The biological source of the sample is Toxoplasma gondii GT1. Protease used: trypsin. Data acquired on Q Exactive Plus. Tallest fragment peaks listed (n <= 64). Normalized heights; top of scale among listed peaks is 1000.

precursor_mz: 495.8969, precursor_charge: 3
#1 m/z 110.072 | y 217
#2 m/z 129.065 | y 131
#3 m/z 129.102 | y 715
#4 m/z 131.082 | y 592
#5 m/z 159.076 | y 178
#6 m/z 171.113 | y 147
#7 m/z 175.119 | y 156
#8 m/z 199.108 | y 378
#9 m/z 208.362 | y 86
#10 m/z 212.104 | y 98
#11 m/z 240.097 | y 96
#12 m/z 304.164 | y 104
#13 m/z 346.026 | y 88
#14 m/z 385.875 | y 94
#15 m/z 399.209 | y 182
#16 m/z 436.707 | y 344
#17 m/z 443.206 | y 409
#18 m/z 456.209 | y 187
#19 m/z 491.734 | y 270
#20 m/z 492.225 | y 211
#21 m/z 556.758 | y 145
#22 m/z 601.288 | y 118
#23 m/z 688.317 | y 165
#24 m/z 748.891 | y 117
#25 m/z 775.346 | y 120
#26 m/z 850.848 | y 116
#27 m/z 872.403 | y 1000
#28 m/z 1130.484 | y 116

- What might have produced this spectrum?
  SAPTEQPSSAMHSR [near certain]

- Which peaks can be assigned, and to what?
  y8	872.40
a2	131.08
y12 3+	443.21
int. PT	199.11
y8 2+	436.71
y9-H2O 2+	491.73
Imm-H	110.07
y9-NH3 2+	492.23
int. PTEQ	456.21
y3	399.21
b2	159.08
y6	688.32
y1	175.12
int. PT-CO	171.11
y7	775.35
y5	601.29